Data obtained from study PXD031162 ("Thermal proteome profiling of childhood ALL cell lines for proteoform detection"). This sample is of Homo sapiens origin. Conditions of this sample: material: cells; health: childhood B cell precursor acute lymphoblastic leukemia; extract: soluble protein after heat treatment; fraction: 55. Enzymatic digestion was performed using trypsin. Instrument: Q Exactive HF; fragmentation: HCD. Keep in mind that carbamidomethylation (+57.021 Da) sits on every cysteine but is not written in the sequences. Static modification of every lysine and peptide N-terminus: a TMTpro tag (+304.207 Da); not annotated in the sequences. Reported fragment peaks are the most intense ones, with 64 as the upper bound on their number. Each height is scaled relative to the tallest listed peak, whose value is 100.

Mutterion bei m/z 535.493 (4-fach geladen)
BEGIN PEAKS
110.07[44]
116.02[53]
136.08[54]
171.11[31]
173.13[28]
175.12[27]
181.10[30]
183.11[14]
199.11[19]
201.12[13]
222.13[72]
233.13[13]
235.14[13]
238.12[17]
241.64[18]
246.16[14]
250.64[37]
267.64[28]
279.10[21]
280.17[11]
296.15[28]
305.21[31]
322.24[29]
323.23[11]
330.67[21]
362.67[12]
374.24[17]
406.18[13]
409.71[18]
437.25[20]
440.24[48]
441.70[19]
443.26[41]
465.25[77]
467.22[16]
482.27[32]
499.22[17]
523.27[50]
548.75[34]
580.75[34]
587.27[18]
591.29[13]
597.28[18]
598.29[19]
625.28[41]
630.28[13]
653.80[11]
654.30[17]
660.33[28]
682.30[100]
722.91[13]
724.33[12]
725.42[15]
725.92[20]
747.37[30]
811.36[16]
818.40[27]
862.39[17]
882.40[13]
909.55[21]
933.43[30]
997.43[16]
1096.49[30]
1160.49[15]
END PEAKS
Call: CCGPTVYDASHM(ox)GHAR
Confidence: 0.99
Modifications: oxidation on M12 | Elemental formula: C81[13C]7H136N26[15N]2O28S3 | Explained intensity: 69% | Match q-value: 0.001 | Protein: Cysteine--tRNA ligase, cytoplasmic (CARS1, P49589) | Taxon: Homo sapiens | Residues whose order the peaks leave open: P4-T5, G13-H14
Explained peaks:
ion	m/z
y1	175.12
y2	246.16
y4	440.24
y5	587.27
y6	724.33
y6^2	362.67
y7	811.36
y7^2	406.18
y8	882.40
y8^2	441.70
y9	997.43
y9^2	499.22
y10	1160.49
y10^2	580.75
y11^2	630.28
b1	465.25
b2	625.28
b3	682.30
y5-CH4SO	523.27
y6-CH4SO	660.33
y6-CH4SO^2	330.67
y7-CH4SO	747.37
y8-CH4SO	818.40
y8-CH4SO^2	409.71
y9-CH4SO	933.43
y9-CH4SO^2	467.22
y10-CH4SO	1096.49
y10-CH4SO^2	548.75
y11-CH4SO^2	598.29
b5-H2O	862.39
a1	437.25
a2	597.28
a3	654.30
int(PT-CO)	171.11
int(TV-CO)	173.13
int(PT-H2O)	181.10
int(TV-H2O)	183.11
int(PT)	199.11
int(TV)	201.12
int(YD)	279.10
H immonium	110.07
Y immonium	136.08
tag ion	305.21